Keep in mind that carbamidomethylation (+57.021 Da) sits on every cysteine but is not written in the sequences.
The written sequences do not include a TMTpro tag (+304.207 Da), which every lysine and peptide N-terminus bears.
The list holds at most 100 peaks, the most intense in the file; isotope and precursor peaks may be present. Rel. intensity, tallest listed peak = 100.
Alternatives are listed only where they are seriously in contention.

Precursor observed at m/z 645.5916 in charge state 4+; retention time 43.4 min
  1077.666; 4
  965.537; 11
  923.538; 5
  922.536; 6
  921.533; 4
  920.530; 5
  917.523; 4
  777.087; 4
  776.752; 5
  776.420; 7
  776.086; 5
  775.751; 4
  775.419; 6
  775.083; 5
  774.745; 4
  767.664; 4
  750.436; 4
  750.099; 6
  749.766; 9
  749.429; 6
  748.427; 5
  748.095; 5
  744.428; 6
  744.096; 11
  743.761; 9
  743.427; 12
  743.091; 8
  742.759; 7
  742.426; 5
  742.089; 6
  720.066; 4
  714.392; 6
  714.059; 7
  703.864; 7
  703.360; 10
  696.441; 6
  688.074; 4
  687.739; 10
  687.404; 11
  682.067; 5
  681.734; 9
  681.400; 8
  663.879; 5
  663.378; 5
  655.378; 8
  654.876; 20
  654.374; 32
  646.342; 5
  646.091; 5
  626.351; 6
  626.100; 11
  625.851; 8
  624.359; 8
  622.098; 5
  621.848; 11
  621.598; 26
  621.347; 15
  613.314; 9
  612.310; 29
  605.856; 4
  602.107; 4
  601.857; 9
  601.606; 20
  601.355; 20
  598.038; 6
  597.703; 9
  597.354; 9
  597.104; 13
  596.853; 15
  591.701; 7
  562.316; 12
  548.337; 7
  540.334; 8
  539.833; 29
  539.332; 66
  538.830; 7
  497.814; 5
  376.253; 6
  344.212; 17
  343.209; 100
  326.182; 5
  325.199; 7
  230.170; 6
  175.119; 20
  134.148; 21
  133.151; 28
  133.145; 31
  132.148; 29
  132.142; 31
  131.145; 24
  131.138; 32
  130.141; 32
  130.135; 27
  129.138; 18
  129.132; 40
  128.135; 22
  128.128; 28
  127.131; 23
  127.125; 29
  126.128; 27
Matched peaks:
  175.119 y1
  343.209 y3
  612.310 y6
  703.360 y10^2
  376.253 b1
  325.199 y3-18
  326.182 y3-17
  654.374 y10-98^2
  126.128 reporter
  127.125 reporter
  127.131 reporter
  128.128 reporter
  128.135 reporter
  129.132 reporter
  129.138 reporter
  130.135 reporter
  130.141 reporter
  131.138 reporter
  131.145 reporter
  132.142 reporter
  132.148 reporter
  133.145 reporter
  133.151 reporter
  134.148 reporter
  344.212 y3 13C
  613.314 y6 13C
  654.876 y10-98^2 13C
  655.378 y10-98^2 13C2
  703.864 y10^2 13C
Best candidate: AANKT[Phospho]PPKS[Phospho]PGDPAR, probability 0.99
Modified residues: phosphorylation on T5 and phosphorylation on S9; Source protein: Tubulin polymerization-promoting protein (Tppp, Q7TQD2); Neutral mass: 2578.337 Da

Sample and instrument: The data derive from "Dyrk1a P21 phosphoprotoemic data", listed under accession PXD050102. The sample was prepared from Mus musculus. Recorded for this sample: material: whole brain; time: postnatal day 21; extract: phosphopeptide immunoaffinity enrichment. The peptides come from proteins digested with trypsin. The peptide ions were fragmented by HCD; the mass spectrometer was Orbitrap Fusion.